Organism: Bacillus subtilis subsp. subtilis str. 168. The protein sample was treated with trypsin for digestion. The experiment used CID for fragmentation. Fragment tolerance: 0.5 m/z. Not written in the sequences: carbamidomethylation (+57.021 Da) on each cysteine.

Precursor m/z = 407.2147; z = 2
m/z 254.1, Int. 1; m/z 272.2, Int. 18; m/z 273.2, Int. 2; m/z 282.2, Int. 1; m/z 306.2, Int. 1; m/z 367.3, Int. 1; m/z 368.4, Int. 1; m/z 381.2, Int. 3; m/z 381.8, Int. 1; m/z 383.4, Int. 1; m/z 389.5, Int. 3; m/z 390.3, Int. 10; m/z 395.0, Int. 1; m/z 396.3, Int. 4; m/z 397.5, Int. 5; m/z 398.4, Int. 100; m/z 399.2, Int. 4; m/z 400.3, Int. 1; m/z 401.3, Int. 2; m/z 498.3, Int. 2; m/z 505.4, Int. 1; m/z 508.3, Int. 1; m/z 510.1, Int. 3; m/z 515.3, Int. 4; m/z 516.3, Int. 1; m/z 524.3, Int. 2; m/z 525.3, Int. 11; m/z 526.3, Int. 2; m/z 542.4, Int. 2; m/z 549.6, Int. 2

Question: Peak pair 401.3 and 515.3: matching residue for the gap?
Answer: Difference 114.0, in line with asparagine (N) (residue mass 114.0).

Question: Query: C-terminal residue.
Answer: R, arginine.

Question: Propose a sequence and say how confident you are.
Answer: QGLNEPR 95%

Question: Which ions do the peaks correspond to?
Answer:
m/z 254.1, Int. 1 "?"; m/z 272.2, Int. 18 "y2"; m/z 273.2, Int. 2 "?"; m/z 282.2, Int. 1 "?"; m/z 306.2, Int. 1 "?"; m/z 367.3, Int. 1 "?"; m/z 368.4, Int. 1 "?"; m/z 381.2, Int. 3 "?"; m/z 381.8, Int. 1 "?"; m/z 383.4, Int. 1 "?"; m/z 389.5, Int. 3 "?"; m/z 390.3, Int. 10 "?"; m/z 395.0, Int. 1 "?"; m/z 396.3, Int. 4 "b4-NH3"; m/z 397.5, Int. 5 "?"; m/z 398.4, Int. 100 "prec-H2O^2"; m/z 399.2, Int. 4 "?"; m/z 400.3, Int. 1 "?"; m/z 401.3, Int. 2 "y3"; m/z 498.3, Int. 2 "y4-NH3"; m/z 505.4, Int. 1 "?"; m/z 508.3, Int. 1 "?"; m/z 510.1, Int. 3 "?"; m/z 515.3, Int. 4 "y4"; m/z 516.3, Int. 1 "y4+i"; m/z 524.3, Int. 2 "b5-H2O"; m/z 525.3, Int. 11 "b5-NH3"; m/z 526.3, Int. 2 "b5-NH3+i"; m/z 542.4, Int. 2 "b5"; m/z 549.6, Int. 2 "?"

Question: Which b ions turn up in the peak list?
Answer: b5.

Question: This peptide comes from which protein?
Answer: Electron transfer flavoprotein subunit beta (etfB, P94550), residues 178 to 184.